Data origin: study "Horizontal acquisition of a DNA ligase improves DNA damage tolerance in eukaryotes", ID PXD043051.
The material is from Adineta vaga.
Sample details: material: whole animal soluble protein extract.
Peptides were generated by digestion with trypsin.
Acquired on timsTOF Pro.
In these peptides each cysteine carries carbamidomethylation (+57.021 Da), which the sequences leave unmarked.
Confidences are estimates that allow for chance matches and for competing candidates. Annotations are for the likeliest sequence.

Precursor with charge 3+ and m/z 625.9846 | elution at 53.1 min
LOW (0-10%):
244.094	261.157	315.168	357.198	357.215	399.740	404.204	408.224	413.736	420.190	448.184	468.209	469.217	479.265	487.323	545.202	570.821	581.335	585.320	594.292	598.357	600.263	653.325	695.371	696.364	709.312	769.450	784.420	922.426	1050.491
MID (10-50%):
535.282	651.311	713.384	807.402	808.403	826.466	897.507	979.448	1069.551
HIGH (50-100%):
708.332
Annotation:
mz,ion
261.157,y2
408.224,y3
479.265,y4
594.292,y5
651.311,y6
708.332,y7
807.402,y8
404.204,y8++
922.426,y9
979.448,y10
1050.491,y11
357.215,b3
598.357,b5
713.384,b6
357.198,b6++
826.466,b7
413.736,b7++
897.507,b8
1069.551,b10
535.282,b10++
808.403,b16++
581.335,b5-NH3
695.371,b6-H2O
696.364,b6-NH3
244.094,int QD
448.184,int DAFN
Candidate: VKQ[+0.9840]IQDLAGDVGGDAFNK (prob. 90%) or VKQIQ[+0.9840]DLAGDVGGDAFNK (prob. 5%)
The site of the modification is ambiguous.
PTMs: deamidation on Q3
Calculated mass: 1874.9374 Da
Precursor mass error: -2.9 ppm
Bond coverage: 13 of 17
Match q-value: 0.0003
Measured neutral mass: 1874.932 Da
Residues whose order the peaks leave open: V1-Q3, I4-Q5, N17-K18